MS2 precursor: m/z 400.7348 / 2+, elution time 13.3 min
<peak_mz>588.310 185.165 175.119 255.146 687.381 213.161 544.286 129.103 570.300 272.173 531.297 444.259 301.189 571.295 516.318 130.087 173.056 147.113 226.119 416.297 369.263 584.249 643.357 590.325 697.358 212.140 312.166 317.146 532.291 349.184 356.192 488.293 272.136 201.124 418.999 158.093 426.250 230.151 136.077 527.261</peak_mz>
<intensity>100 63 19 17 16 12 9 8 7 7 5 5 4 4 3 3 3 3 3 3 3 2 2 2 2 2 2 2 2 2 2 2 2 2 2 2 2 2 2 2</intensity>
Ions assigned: 175.119 y1+ +R, 272.173 y2+ +P, 444.259 y4+ +AT, 531.297 y5+ +S, 588.310 y6+ +G, 687.381 y7+ +V, 213.161 b2+ +LV, 158.093 y1-NH3+, 255.146 y2-NH3+, 356.192 y3-NH3+, 426.250 y4-H2O+, 570.300 y6-H2O+, 185.165 a2+, 317.146 internal-GSAT
First choice: LVGSATPR (0.99)
Elemental formula: C34H61N11O11; Calculated mass: 799.4552 Da; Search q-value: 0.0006; Protein match: Amine oxidase [copper-containing] 3 (AOC3, Q16853); Position in protein: 578-585; Termini: one end was not made by the enzyme; Order taken from the database: A5-T6

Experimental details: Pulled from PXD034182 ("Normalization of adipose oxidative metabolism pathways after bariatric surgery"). The sample was obtained from Homo sapiens. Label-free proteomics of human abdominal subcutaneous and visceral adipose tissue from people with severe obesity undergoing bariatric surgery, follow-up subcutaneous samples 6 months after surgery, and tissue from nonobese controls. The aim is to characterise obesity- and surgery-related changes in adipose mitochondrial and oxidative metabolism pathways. Recorded for this sample: material: subcutaneous abdominal adipose tissue; clinical group: morbid obesity; time: baseline (at surgery). Digestion enzyme: trypsin. Precursors were fragmented using HCD; instrument: Q Exactive HF.